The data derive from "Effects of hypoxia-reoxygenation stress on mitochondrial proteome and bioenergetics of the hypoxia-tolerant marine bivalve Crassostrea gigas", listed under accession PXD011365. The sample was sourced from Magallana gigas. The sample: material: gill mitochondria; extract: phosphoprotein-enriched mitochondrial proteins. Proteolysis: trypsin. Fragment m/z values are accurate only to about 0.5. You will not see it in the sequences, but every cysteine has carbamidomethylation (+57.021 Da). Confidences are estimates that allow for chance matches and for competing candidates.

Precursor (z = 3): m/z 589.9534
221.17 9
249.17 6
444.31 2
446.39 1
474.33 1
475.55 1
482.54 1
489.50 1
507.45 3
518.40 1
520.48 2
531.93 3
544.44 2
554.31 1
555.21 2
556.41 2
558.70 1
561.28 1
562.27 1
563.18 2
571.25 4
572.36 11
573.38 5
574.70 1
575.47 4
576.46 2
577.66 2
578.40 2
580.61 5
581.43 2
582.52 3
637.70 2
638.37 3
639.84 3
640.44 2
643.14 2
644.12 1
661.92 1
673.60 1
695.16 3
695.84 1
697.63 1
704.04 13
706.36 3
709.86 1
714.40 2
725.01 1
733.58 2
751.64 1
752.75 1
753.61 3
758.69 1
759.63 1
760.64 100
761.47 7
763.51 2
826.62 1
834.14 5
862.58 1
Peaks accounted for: 760.64 is y13++ | 704.04 is y12++ | 221.17 is a2 | 249.17 is b2 | 834.14 is y14++ | 575.47 is y5 | 507.45 is y13+++ | 531.93 is b9++ | 582.52 is y10++ | 639.84 is y11++ | 706.36 is y6 | 576.46 is y5 13C
Top hit: TFIQDAEKEMEALDK
Reliability: near certain
Calculated mass: 1766.8397 Da
Error: -0.7 ppm
Share of listed intensity explained: 61%
Bond coverage: 7 of 14
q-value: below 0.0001
Observed mass: 1766.838 Da